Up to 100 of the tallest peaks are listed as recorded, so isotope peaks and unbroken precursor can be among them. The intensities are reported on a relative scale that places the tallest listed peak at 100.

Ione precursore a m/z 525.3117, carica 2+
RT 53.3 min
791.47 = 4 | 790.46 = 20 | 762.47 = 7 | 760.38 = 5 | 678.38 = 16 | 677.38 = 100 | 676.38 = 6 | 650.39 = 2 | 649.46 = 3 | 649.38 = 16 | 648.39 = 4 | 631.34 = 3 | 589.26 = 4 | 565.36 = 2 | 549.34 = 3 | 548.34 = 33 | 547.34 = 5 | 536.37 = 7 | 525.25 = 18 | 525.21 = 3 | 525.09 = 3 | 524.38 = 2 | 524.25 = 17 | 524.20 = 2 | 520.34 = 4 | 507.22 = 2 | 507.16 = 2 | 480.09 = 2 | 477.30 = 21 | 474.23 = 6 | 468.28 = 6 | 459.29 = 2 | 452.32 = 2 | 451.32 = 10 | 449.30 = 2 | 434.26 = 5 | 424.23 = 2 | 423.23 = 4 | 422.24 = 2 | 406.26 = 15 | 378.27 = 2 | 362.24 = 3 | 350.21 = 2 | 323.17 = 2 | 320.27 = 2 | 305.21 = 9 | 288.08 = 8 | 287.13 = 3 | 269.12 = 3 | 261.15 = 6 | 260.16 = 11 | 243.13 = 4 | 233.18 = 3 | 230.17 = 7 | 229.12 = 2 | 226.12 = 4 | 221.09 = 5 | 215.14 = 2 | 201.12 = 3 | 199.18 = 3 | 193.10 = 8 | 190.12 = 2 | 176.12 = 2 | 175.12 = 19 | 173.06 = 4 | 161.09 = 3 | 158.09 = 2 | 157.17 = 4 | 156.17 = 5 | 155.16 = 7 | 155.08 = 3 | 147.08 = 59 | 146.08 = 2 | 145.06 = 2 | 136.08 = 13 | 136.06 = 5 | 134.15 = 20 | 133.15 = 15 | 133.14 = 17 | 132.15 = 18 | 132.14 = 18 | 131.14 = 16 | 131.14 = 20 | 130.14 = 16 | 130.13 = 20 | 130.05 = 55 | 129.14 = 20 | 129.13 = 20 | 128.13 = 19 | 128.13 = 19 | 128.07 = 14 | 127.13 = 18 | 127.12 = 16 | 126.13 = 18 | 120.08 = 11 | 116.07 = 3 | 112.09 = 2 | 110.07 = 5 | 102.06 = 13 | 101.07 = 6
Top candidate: (+304.21)-TAAELLQ
Confidence: probable, 95%
Modified residues: a TMTpro tag on the N-terminus | Calculated mass: 1048.6089 Da | Precursor error: -0.1 ppm | Cleavages seen: 6 of 6 | Source protein: Septin-6 (SEPTIN6, Q14141) | Precursor neutral mass: 1048.609 Da
Peaks accounted for: 147.08 y1+ | 260.16 y2+ | 406.26 b1+ | 477.30 b2+ | 548.34 b3+ | 677.38 b4+ | 790.46 b5+ | 243.13 y2-NH3+ | 459.29 b2-H2O+ | 378.27 a1+ | 449.30 a2+ | 520.34 a3+ | 649.38 a4+ | 762.47 a5+ | 101.07 imm. Q | 102.06 imm. E | 305.21 tag ion | 126.13 reporter | 127.12 reporter | 127.13 reporter | 128.13 reporter | 128.13 reporter | 129.13 reporter | 129.14 reporter | 130.13 reporter | 130.14 reporter | 131.14 reporter | 131.14 reporter | 132.14 reporter | 132.15 reporter | 133.14 reporter | 133.15 reporter | 134.15 reporter | 549.34 b3+ M+1 | 650.39 a4+ M+1 | 678.38 b4+ M+1 | 791.47 b5+ M+1

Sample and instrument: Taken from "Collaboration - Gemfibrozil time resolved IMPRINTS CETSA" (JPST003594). This sample is of Homo sapiens origin. The sample: strain: PC3; fraction: 5. Proteolysis was carried out with trypsin. Measured on Q Exactive (HCD).